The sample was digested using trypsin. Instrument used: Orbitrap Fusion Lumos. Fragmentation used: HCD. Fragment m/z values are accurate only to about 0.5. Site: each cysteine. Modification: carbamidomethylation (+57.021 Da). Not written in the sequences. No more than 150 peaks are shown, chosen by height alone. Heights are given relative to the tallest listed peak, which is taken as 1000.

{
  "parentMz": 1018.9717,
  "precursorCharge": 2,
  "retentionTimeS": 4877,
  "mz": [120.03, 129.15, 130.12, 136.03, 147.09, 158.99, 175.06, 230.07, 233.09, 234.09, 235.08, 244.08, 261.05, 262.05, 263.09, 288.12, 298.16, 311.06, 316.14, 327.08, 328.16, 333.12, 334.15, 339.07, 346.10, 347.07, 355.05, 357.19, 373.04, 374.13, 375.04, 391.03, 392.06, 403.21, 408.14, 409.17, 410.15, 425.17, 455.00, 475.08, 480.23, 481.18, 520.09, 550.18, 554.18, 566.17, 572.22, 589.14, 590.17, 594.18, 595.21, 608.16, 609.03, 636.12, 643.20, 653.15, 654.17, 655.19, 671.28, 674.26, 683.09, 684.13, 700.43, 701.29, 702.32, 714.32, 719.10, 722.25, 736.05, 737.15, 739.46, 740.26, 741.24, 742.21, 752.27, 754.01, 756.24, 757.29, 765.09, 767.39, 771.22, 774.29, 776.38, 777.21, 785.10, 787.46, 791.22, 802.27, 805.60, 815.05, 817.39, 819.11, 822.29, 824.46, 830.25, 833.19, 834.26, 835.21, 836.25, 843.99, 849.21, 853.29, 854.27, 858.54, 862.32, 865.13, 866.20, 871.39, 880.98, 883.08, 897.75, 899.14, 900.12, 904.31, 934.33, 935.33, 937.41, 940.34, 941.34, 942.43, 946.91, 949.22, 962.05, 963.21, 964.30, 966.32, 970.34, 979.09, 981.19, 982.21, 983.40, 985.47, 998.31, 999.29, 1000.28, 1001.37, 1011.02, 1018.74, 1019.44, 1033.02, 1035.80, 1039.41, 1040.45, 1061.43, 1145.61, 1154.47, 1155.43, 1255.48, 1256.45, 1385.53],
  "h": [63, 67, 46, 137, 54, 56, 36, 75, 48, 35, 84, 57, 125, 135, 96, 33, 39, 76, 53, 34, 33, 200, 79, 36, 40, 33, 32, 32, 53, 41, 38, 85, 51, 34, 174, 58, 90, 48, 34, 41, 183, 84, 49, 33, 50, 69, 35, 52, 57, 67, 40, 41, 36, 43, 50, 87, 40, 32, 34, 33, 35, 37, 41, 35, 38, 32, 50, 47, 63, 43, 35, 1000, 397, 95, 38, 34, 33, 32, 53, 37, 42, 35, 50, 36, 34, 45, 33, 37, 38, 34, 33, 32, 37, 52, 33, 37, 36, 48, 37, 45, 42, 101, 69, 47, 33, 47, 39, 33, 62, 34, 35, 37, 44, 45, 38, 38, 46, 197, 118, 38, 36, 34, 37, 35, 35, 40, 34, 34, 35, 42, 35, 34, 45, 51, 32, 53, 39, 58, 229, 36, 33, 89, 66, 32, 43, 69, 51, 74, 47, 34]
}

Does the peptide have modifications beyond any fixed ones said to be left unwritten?
Affirmative: oxidation on M3.

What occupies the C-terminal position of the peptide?
K, that is, lysine.

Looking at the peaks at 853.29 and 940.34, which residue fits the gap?
The spacing comes out at 87.05. That corresponds to serine (S), residue mass 87.03.

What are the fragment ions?
Imm-F at 120.03 | Imm-Y at 136.03 | y_1 at 147.09 | Imm-W at 158.99 | a_2 at 235.08 | y_2 at 333.12 | b_3 at 410.15 | y_3 at 480.23 | b_5-NH3 at 636.12 | y_4 at 643.20 | b_5 at 653.15 | b_5 isotope at 654.17 | y_5 at 740.26 | y_5 isotope at 741.24 | b_6-NH3 at 765.09 | y_6 at 853.29 | y_6 isotope at 854.27 | y_7 at 940.34 | y_7 isotope at 941.34 | b_8 at 998.31 | y_8 at 1039.41 | y_8 isotope at 1040.45 | y_9 at 1154.47 | y_9 isotope at 1155.43 | y_10 at 1255.48 | y_10 isotope at 1256.45

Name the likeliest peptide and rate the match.
1) VYM(ox)NEETDVSIPYFWK: firm, 99%

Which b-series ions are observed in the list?
b3, b5 and b8.